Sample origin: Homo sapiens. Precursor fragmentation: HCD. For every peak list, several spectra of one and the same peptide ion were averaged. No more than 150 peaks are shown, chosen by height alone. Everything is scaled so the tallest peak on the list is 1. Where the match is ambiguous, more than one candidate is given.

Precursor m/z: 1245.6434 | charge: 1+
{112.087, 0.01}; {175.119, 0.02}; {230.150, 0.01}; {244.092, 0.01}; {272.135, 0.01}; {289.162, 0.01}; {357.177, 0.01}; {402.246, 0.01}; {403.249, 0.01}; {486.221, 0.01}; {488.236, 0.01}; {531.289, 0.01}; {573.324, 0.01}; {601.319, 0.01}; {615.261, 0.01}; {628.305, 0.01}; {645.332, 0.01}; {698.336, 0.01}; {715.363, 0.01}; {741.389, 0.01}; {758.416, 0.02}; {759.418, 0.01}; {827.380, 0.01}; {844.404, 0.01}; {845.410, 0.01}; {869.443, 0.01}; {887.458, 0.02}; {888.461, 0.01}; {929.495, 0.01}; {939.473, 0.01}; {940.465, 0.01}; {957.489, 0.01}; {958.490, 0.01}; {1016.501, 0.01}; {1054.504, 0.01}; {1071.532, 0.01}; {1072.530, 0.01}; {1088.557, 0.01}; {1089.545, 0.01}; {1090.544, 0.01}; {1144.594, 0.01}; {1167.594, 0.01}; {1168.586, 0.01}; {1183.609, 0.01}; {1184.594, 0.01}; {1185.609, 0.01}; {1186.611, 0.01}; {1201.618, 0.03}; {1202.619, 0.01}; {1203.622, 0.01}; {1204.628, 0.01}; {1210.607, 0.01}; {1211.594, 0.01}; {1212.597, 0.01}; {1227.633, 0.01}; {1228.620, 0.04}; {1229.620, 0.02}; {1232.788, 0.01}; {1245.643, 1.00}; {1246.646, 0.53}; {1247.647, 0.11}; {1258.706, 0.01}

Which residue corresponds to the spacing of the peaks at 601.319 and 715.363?
The residue matching the gap of 114.044 is asparagine (N), residue mass 114.043.

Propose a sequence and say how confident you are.
TKEEINELNR
Certainty: 0.99
Alternatives: nothing close

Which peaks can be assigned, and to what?
112.087 immonium R-NH3; 175.119 y1; 230.150 b2; 244.092 int NE; 289.162 y2; 357.177 int EIN; 402.246 y3; 403.249 y3 13C; 486.221 int EEIN; 488.236 b4; 531.289 y4; 573.324 a5; 601.319 b5; 628.305 y5-NH3; 645.332 y5; 698.336 b6-NH3; 715.363 b6; 741.389 y6-NH3; 758.416 y6; 759.418 y6 13C; 827.380 b7-NH3; 844.404 b7; 845.410 b7 13C; 869.443 y7-H2O; 887.458 y7; 888.461 y7 13C; 929.495 a8; 939.473 b8-H2O; 940.465 b8-NH3; 957.489 b8; 958.490 b8 13C; 1016.501 y8; 1054.504 b9-NH3; 1071.532 b9; 1072.530 b9 13C; 1144.594 y9; 1227.633 precursor-H2O; 1228.620 precursor-NH3; 1229.620 precursor-NH3 13C; 1245.643 precursor; 1246.646 precursor 13C; 1247.647 precursor 13C2

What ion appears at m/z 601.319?
The peak at m/z 601.319 is b5: the first 5 residues (TKEEI), charge 1+.